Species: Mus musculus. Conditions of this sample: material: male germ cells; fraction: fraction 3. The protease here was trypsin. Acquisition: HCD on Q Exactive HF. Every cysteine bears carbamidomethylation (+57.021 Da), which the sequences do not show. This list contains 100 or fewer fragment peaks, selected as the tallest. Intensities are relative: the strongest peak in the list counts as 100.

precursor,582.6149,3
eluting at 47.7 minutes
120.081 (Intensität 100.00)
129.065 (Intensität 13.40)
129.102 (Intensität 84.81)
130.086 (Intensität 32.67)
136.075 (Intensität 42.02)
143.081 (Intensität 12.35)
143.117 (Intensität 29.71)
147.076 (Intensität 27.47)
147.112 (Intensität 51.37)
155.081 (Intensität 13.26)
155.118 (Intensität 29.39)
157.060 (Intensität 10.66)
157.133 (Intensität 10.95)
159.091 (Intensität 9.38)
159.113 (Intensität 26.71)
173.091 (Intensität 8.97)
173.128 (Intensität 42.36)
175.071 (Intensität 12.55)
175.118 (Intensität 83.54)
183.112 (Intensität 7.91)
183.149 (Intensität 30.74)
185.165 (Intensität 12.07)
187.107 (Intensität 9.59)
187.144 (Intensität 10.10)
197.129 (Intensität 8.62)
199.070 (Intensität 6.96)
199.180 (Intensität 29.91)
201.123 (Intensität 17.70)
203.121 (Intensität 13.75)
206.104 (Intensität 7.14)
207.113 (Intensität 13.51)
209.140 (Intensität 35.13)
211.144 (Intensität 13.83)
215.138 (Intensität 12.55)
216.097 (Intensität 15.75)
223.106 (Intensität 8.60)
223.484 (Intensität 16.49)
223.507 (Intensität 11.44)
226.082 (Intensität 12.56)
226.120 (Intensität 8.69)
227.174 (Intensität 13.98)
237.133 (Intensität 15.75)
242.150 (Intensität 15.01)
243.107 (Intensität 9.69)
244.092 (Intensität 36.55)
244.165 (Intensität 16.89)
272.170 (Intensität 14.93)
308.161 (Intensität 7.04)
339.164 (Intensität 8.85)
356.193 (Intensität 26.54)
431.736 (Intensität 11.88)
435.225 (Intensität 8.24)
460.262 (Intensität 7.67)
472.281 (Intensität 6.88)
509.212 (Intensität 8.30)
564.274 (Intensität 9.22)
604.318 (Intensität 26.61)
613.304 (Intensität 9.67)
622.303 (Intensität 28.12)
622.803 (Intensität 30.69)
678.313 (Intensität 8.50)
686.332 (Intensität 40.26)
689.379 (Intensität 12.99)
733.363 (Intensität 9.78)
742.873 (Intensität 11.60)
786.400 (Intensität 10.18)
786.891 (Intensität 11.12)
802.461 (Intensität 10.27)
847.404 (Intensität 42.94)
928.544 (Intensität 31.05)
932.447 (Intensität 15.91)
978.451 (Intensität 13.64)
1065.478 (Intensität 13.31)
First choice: SSSIQSWMLHERER (90%)
Bond coverage: 6 of 13; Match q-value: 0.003; Neutral mass: 1744.823 Da
Labelled peaks: {"y1": 175.12, "y10 2+": 686.33, "b3-H2O": 244.09, "y9 2+ iso1": 622.80, "y9 2+": 622.30, "a2": 147.08, "b2": 175.07, "y11 2+": 742.87, "b2-H2O": 157.06, "W immonium": 159.09, "y3": 460.26}